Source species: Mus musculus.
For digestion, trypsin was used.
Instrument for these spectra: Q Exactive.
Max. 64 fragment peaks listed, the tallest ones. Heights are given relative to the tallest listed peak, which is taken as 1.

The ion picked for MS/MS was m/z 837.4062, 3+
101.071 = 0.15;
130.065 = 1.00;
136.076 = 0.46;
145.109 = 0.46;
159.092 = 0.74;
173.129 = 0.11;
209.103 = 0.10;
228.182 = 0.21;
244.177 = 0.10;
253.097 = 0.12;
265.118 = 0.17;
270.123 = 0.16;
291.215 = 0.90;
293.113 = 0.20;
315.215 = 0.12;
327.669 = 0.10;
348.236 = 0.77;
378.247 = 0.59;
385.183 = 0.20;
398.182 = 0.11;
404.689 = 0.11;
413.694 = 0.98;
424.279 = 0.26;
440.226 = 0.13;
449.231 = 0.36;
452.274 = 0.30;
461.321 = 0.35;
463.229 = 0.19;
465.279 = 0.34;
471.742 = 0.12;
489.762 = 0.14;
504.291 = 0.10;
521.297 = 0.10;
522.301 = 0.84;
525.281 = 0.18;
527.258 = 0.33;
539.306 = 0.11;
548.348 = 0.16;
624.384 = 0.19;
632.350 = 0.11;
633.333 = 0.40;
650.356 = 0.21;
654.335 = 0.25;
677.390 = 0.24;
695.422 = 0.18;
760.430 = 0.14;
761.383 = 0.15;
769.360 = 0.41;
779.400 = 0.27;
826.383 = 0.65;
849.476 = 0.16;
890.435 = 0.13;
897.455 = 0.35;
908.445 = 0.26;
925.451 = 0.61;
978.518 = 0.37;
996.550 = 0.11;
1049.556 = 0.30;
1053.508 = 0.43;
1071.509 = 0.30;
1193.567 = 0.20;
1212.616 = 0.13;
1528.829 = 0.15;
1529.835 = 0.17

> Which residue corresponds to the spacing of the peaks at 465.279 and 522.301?
For a gap of 57.022, the match is glycine (G), with residue mass 57.021.

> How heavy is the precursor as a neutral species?
2509.197 Da, found by subtracting 1.00728 from the m/z and multiplying the difference by 3.

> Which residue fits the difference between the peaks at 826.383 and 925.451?
Here the gap is 99.068, a match for valine (V) with its residue mass of 99.068.

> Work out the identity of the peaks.
  291.215 y1 +K[iTRAQ4plex]
  378.247 y2 +S
  465.279 y3 +S
  522.301 y4 +G
  650.356 y5 +Q
  779.400 y6 +E
  908.445 y7 +E
  1071.509 y8 +Y
  244.177 b1 +[iTRAQ4plex]-V
  315.215 b2 +A
  452.274 b3 +H
  539.306 b4 +S
  654.335 b5 +D
  327.669 b5++
  769.360 b6 +D
  385.183 b6++
  826.383 b7 +G
  413.694 b7++
  925.451 b8 +V
  463.229 b8++
  1053.508 b9 +Q
  527.258 b9++
  504.291 y4-H2O
  632.350 y5-H2O
  633.333 y5-NH3
  890.435 y7-H2O
  521.297 b4-H2O
  404.689 b7-H2O++
  424.279 a3
  897.455 a8
  209.103 int AH
  265.118 int YE-CO
  293.113 int YE
  101.071 imm(Q)
  136.076 imm(Y)
  159.092 imm(W)
  145.109 cleaved tag

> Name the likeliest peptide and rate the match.
  [iTRAQ4plex]-VAHSDDGVQWTVYEEQGSSK[iTRAQ4plex] [firm]

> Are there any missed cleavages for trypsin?
Missed cleavages: none.

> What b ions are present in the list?
b1, b2, b3, b4, b5, b6, b7, b8 and b9.

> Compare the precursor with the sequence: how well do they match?
Using the theoretical m/z of 837.4061, one obtains an error of +0.1 ppm.

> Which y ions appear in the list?
y1, y2, y3, y4, y5, y6, y7 and y8.